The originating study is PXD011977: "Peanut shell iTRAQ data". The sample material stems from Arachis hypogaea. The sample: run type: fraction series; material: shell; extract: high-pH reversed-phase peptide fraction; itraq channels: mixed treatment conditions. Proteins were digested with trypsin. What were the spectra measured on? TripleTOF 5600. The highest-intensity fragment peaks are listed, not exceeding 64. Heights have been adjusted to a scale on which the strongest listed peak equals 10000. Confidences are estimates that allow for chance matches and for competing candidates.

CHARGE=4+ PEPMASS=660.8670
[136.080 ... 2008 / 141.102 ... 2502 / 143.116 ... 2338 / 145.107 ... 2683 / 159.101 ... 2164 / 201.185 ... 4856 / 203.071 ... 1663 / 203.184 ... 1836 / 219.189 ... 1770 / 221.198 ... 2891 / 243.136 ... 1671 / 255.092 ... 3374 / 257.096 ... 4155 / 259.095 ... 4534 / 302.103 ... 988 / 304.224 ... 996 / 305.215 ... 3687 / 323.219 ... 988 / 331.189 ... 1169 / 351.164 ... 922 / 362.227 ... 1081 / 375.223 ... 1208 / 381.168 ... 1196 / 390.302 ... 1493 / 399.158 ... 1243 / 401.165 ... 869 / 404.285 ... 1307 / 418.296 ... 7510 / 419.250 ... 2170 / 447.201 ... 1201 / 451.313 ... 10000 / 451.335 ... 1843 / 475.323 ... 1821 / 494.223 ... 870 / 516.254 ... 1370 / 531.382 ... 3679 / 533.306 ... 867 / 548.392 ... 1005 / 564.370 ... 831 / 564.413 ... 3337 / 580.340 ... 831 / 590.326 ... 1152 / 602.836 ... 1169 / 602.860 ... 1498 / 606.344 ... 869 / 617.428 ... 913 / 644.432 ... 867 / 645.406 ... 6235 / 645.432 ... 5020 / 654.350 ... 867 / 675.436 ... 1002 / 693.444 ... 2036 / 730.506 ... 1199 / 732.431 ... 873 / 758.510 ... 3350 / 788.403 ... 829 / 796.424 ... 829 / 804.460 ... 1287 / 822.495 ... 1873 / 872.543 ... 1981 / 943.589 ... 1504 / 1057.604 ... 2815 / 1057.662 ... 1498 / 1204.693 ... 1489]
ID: [iTRAQ8plex]-LLNINANFISDEGIEELK[iTRAQ8plex]
Assignment confidence: confident, 99%
Modified residues: an iTRAQ 8-plex tag on the N-terminus and an iTRAQ 8-plex tag on K18
Elemental formula: C104[13C]14H194N28[15N]2O37
Explained intensity: 37%
Bond coverage: 11 of 17
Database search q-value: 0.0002
Neutral mass: 2639.439 Da
Annotated peaks:
305.215 → cleaved tag
390.302 → a1
418.296 → b1
447.201 → int. NANF
451.313 → y1
531.382 → b2
564.413 → y2
617.428 → a3
645.432 → b3
675.436 → y3-H2O
693.444 → y3
758.510 → b4
822.495 → y4
872.543 → b5
943.589 → b6
1204.693 → b8